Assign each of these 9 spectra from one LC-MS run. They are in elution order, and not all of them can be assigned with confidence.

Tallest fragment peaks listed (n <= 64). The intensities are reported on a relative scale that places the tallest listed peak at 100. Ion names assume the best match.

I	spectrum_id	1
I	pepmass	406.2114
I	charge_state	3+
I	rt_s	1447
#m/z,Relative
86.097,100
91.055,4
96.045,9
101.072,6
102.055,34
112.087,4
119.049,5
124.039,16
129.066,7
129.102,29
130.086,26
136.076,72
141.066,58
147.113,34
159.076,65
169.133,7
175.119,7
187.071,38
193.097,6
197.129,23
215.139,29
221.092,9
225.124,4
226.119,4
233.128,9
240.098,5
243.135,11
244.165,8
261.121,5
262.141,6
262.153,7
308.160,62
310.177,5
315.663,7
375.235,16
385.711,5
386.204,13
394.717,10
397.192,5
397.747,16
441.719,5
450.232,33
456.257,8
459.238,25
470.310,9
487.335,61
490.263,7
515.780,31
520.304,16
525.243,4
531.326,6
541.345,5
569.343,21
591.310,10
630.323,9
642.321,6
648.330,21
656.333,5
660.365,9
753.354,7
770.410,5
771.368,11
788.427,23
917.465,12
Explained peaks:
y1 +K 147.11
y2 +D 262.14
y4 +RI 531.33
y5 +E 660.37
y6 +Q 788.43
y6^2+ 394.72
y7 +E 917.47
y7^2+ 459.24
y8^2+ +I 515.78
b2 +GE 187.07
y1-H2O 129.10
y1-NH3 130.09
y6-H2O 770.41
y6-H2O^2+ 385.71
y6-NH3^2+ 386.20
y7-H2O^2+ 450.23
a2 159.08
immonium L/I 86.10
immonium Q 101.07
immonium E 102.06
immonium R-NH3 112.09
Proposed sequence: GEIEQERIDK
Assignment confidence: 0.50
Alternatives: GEIEQERLDK, probability 0.50
Observed mass: 1215.612 Da
Probable second peptide in the scan: YGTDLSR (2+), giving y1 175.12, b2 221.09, y2 262.15, y3 375.24, y4 490.26, y5 591.31, y6 648.33

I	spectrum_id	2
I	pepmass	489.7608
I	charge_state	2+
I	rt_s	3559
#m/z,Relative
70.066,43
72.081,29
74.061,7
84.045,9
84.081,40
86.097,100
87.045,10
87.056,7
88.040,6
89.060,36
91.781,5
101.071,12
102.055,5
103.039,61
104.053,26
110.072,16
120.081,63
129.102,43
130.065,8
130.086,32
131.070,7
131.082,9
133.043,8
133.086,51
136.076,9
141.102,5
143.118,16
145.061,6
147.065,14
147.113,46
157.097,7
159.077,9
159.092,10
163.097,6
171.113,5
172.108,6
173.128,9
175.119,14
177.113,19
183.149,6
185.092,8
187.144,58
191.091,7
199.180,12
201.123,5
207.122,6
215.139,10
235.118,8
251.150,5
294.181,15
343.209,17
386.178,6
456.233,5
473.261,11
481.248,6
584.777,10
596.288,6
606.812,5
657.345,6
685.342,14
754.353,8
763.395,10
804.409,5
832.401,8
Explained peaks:
y1 +K 147.11
y2 +F 294.18
b3 +NDR 386.18
b5 +LW 685.34
y1-H2O 129.10
y1-NH3 130.09
a1 87.06
a5 657.35
p-NH3^2+ 481.25
immonium K-NH3 84.08
immonium L/I 86.10
immonium D 88.04
immonium F 120.08
immonium W 159.09
Proposed sequence: NDRLWFK
Assignment confidence: 0.95
Alternatives: none found
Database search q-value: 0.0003; Source protein: COP9 signalosome complex subunit 2 (Cops2, P61202); Observed mass: 977.507 Da

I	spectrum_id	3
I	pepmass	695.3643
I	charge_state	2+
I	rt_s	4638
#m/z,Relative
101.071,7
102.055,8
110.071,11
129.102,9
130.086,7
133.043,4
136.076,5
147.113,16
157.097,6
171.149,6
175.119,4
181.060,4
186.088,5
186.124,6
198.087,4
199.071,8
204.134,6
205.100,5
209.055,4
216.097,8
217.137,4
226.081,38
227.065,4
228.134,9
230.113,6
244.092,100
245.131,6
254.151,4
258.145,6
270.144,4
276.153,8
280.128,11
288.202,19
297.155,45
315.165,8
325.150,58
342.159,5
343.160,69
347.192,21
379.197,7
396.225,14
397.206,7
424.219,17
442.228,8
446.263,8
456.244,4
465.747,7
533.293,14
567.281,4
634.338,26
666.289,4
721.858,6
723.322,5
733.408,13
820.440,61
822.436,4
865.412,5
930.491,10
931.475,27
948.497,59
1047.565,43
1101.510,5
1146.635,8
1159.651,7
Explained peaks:
y1 +K 147.11
y2 +E 276.15
y3 +A 347.19
y4 +V 446.26
y5 +S 533.29
y6 +T 634.34
y7 +V 733.41
y8 +S 820.44
y9 +Q 948.50
y10 +V 1047.57
y11 +V 1146.64
b2 +EN 244.09
b3 +V 343.16
b4 +V 442.23
y1-H2O 129.10
y1-NH3 130.09
y2-H2O 258.15
y9-H2O 930.49
y9-NH3 931.48
y9-H2O^2+ 465.75
b2-H2O 226.08
b2-NH3 227.07
b3-H2O 325.15
b4-H2O 424.22
a1 102.06
a2 216.10
a3 315.17
VQ internal 228.13
immonium Q 101.07
Proposed sequence: ENVVQSVTSVAEK
Assignment confidence: 0.99
Alternatives: none found
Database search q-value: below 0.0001; Source protein: Gamma-synuclein (Sncg, Q9Z0F7); Observed mass: 1388.714 Da

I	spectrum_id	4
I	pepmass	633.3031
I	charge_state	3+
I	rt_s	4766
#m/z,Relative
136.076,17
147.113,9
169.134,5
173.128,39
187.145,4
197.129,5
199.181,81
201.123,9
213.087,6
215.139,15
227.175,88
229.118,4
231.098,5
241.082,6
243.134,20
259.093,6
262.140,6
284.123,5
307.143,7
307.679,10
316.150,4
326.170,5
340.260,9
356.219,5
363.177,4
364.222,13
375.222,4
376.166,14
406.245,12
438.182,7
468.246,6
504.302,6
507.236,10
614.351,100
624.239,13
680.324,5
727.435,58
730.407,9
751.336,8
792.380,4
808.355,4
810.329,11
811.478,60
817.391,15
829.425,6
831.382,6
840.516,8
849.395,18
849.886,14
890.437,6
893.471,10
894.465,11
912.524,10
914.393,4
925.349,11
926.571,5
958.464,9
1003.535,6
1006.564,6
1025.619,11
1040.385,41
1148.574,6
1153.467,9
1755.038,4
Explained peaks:
y3 +GMR 363.18
y5 +GS 507.24
y7 +PM(ox) 751.34
y7^2+ 376.17
y8 +G 808.36
y16^2+ 849.40
b2 +SI 201.12
b3 +D 316.15
b8 890.44
b9 +L 1003.54
y9-CH4SO 831.38
y16-CH4SO^2+ 817.39
a2 173.13
Proposed sequence: SIDVDRGFLSGPM(ox)GSGMR
Assignment confidence: 0.90
Alternatives: none found
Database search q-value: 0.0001; Source protein: Myelin expression factor 2 (Myef2, Q8C854); Observed mass: 1896.887 Da

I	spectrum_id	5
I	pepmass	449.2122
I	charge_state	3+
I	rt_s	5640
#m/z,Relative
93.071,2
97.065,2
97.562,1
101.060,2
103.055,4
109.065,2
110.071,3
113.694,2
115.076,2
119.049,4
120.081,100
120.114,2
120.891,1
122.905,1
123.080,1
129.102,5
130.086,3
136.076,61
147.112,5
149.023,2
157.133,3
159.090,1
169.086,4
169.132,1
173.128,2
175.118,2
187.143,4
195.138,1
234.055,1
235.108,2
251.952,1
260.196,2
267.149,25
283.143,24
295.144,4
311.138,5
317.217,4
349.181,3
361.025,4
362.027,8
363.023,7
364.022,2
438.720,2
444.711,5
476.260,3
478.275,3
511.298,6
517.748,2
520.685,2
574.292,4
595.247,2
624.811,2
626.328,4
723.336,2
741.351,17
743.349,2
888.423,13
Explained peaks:
y1 +K 147.11
y2 +L 260.20
y3 +G 317.22
y5 +GH 511.30
y6 +D 626.33
y7 +D 741.35
y8 +F 888.42
y8^2+ 444.71
b2 +YF 311.14
y1-H2O 129.10
y1-NH3 130.09
y7-H2O 723.34
a2 283.14
FF-CO internal 267.15
FF internal 295.14
immonium H 110.07
immonium F 120.08
immonium Y 136.08
Proposed sequence: YFFFDDGHGLK
Assignment confidence: 0.99
Alternatives: none found
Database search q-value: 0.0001; Source protein: Adipocyte-related X-chromosome expressed sequence 1 (Arxes1, C0HK79); Observed mass: 1344.615 Da

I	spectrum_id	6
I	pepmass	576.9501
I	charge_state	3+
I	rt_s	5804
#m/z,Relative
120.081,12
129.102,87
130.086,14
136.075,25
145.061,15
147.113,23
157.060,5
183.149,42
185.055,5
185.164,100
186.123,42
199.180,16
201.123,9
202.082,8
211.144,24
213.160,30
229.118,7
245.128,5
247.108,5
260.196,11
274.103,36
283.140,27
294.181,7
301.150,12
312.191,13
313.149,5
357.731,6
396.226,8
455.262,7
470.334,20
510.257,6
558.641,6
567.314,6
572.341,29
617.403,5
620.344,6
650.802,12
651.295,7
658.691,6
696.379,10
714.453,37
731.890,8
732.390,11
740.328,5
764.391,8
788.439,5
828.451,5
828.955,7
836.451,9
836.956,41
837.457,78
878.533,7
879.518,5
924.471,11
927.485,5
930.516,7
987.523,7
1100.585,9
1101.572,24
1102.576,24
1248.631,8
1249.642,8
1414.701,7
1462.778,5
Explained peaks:
y1 +K 147.11
y5 740.33
y13^2+ 764.39
b2 +SN 202.08
y1-H2O 129.10
y1-NH3 130.09
y11-NH3^2+ 650.80
b2-NH3 185.06
immonium Y 136.08
Proposed sequence: SNPIQGLAAHWDYEK
Assignment confidence: 0.60
Alternatives: none of these, probability 0.40
Observed mass: 1727.828 Da

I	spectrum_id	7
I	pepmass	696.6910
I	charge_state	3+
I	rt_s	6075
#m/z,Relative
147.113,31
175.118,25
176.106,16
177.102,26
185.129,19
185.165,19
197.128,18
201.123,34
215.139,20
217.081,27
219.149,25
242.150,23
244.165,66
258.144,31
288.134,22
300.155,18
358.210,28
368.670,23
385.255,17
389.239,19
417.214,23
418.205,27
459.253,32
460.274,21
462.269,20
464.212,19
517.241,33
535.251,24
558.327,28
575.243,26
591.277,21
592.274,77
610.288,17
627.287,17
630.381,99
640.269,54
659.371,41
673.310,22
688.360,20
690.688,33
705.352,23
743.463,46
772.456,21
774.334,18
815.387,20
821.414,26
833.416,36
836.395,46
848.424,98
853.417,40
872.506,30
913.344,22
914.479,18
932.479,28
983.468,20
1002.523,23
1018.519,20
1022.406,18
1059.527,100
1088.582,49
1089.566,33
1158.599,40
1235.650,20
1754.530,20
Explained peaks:
y1 +K 147.11
y3 +IE 389.24
y4 +A 460.27
y6 +GL 630.38
y7 +L 743.46
y8 +E 872.51
y10 +SE 1088.58
y11 +F 1235.65
b7 853.42
b11^2+ 673.31
y2-H2O 258.14
b5-NH3 640.27
b6-H2O^2+ 368.67
b7-NH3 836.40
b7-H2O^2+ 418.21
b9-H2O^2+ 535.25
p-H2O^3+ 690.69
GLA internal 242.15
ELG internal 300.16
Proposed sequence: QQDREPVFSEELGLAIEK
Assignment confidence: 0.90
Alternatives: none found
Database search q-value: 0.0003; Source protein: BBSome complex member BBS5 (Bbs5, Q9CZQ9); Observed mass: 2087.051 Da

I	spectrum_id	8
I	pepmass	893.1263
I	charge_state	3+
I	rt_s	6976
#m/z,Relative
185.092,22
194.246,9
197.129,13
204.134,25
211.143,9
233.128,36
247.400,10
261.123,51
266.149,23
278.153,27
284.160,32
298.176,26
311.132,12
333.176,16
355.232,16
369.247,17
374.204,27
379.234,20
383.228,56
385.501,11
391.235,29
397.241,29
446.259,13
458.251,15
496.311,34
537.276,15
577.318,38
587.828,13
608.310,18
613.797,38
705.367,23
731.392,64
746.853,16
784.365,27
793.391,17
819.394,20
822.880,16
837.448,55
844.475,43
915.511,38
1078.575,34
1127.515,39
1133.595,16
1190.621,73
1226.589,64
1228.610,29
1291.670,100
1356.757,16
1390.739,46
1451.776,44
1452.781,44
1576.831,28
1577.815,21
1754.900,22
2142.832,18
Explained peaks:
y2 +GK 204.13
y3 +E 333.18
y4 +L 446.26
y7 +GDI 731.39
y8 +I 844.48
y9 +A 915.51
y10 +Y 1078.58
y13 +PYI 1451.78
b2 +IP 211.14
b7 784.37
b10 +QTN 1127.52
b11 +V 1226.59
PVT internal 298.18
PYI internal 374.20
PYIYA internal 608.31
y13 isotope 1452.78
Proposed sequence: IPVTDEEQTNVPYIYAIGDILEGK
Assignment confidence: 0.90
Alternatives: none found
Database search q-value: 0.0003; Source protein: Thioredoxin reductase 1, cytoplasmic (Txnrd1, Q9JMH6); Observed mass: 2676.357 Da

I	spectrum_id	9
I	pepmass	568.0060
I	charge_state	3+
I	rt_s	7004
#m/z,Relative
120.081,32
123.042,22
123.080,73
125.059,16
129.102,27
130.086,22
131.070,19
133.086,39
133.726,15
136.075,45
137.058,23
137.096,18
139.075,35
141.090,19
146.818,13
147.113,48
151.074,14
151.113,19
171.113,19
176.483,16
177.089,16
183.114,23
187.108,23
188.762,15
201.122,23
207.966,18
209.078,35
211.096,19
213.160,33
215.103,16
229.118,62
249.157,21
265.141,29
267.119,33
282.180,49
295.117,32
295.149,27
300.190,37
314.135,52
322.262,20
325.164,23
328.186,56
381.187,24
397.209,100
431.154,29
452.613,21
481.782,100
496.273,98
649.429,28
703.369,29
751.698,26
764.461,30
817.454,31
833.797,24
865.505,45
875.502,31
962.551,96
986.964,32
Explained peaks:
y1 +K 147.11
y5 649.43
y6 +D 764.46
y7 +T 865.51
y8 +P 962.55
y8^2+ 481.78
b2 +LD 229.12
b3 +V 328.19
y1-H2O 129.10
y1-NH3 130.09
a2 201.12
a3 300.19
PTD internal 314.14
PTDLLY internal 703.37
immonium Y 136.08
Proposed sequence: LDVLSVIPTDLLYIK
Assignment confidence: 0.99
Alternatives: none found
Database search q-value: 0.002; Source protein: Cyclic nucleotide-gated channel alpha-1 (Cnga1, P29974); Observed mass: 1700.996 Da

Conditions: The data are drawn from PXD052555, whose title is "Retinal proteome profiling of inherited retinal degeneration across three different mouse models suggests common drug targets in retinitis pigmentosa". The analysed material came from Mus musculus. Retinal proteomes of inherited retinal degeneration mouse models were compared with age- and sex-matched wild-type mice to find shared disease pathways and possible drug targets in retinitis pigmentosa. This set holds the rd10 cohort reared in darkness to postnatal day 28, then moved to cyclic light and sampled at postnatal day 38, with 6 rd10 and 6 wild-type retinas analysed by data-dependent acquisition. Recorded for this sample: material: retina; genotype: wild type; health: healthy; time: postnatal day 38; setting: dark rearing to postnatal day 28, then cyclic light rearing for 9 days; sex: female. Proteins were digested with trypsin. Acquisition details: instrument Q Exactive, fragmentation HCD.